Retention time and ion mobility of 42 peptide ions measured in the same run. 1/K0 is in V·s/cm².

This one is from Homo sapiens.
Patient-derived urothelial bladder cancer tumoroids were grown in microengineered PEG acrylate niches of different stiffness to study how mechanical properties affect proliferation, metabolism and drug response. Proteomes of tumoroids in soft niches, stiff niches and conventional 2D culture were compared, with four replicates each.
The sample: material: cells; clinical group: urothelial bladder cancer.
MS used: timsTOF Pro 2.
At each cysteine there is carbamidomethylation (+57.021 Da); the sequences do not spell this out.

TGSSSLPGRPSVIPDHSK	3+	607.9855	13.5	0.786
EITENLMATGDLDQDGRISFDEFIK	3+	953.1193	39.1	1.000
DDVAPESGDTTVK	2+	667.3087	10.1	0.911
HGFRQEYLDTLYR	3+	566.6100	23.9	0.802
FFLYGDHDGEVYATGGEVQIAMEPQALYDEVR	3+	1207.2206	40.3	1.098
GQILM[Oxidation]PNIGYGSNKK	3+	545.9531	18.7	0.828
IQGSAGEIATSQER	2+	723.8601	11.7	0.939
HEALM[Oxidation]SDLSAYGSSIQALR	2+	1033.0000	30.5	1.172
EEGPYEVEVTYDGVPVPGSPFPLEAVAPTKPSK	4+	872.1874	38.7	1.092
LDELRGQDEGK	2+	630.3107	8.2	0.895
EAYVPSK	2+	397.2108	8.9	0.786
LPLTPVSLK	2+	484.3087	29.6	0.807
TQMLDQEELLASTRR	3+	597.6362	25.8	0.857
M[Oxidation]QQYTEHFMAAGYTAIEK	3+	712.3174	27.1	0.941
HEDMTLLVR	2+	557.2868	21.4	0.865
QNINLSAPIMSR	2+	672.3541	28.1	0.936
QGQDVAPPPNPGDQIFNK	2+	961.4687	25.6	1.085
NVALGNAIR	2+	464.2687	17.6	0.788
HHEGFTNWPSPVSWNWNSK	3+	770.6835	33.8	0.869
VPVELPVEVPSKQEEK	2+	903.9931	26.1	1.107
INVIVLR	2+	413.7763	30.8	0.757
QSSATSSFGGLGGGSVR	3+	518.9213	20.4	0.835
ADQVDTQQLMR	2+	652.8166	17.7	0.912
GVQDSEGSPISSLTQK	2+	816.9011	22.6	1.012
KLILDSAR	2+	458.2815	13.0	0.808
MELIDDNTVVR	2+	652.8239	26.7	0.915
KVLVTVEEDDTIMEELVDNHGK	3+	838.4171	34.7	1.019
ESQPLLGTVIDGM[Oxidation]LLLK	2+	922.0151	41.6	1.125
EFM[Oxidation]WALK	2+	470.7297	30.9	0.814
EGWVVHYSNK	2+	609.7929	16.7	0.895
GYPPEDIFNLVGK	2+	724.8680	38.5	0.983
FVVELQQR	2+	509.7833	23.8	0.824
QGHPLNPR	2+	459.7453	6.8	0.781
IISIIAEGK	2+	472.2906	25.2	0.776
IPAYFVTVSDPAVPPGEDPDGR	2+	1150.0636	34.8	1.214
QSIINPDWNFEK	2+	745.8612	32.5	0.993
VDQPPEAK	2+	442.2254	6.6	0.756
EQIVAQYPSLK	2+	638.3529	23.6	0.923
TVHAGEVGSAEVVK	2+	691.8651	11.1	0.937
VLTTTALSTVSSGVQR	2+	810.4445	26.8	1.063
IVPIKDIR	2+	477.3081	15.8	0.804
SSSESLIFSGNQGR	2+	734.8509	22.6	0.958